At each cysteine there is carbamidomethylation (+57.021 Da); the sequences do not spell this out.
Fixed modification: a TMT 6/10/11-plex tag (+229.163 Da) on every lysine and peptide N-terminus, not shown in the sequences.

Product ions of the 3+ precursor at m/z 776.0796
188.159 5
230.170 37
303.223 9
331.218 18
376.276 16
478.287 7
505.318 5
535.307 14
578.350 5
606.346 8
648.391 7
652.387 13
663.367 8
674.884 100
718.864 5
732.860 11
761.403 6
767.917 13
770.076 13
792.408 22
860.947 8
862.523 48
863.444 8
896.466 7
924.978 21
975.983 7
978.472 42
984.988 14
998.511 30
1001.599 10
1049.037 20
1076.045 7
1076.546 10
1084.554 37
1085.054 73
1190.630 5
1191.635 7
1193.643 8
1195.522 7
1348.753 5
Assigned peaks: 376.276 y1 +K | 505.318 y2 +E | 652.387 y3 +F | 862.523 y5 +PL | 1348.753 y9 | 674.884 y9++ | 767.917 y11++ +AD | 860.947 y13++ +GE | 896.466 y14++ +A | 924.978 y15++ +G | 998.511 y16++ +F | 331.218 b1 +T | 478.287 b2 +F | 535.307 b3 +G | 606.346 b4 +A | 663.367 b5 +G | 792.408 b6 +E | 863.444 b7 +A | 978.472 b8 +D | 1195.522 b10 +CG | 732.860 b12++ +LR | 975.983 b16++ | 1001.599 y6-NH3 | 303.223 a1 | 578.350 a4 | 770.076 parent-H2O+++ | 230.170 whole tag
Candidates, best first:
1. TFGAGEADCGLRPLFEK | 99%
Precursor error: -1.0 ppm
Explained intensity: 71%
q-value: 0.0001
Precursor neutral mass: 2325.217 Da

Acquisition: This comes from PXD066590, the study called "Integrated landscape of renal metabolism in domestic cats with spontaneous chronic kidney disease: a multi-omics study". Origin (species): Felis catus. Experimental condition: material: kidney medulla. Digestion of the proteins employed trypsin. Spectra were acquired on Orbitrap Fusion Lumos.